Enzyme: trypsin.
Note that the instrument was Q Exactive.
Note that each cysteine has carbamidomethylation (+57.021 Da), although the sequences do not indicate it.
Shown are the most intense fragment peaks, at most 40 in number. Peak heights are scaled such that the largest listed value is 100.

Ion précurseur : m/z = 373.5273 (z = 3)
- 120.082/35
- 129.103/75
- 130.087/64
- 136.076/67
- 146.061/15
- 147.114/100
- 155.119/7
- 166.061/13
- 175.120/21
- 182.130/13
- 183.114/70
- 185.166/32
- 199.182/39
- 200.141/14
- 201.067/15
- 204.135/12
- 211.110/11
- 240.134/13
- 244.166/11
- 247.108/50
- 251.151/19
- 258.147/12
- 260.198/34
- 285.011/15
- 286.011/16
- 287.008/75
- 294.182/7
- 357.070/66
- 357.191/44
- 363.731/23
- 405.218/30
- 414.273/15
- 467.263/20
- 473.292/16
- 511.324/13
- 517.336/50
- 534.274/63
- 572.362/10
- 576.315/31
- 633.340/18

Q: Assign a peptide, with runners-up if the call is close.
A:
1) EYIHGPQFK	very high

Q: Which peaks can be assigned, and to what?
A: 147.11: y1; 129.10: y1-H2O; 136.08: imm(Y); 130.09: y1-NH3; 357.19: y6++; 120.08: imm(F); 576.32: y5; 405.22: y3-NH3; 294.18: y2

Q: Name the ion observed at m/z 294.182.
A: m/z 294.182 corresponds to y2, i.e. the last 2 residues (FK), charge 1+.

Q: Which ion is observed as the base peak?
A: m/z 147.114, ion y1, the last residue (K), charge 1+.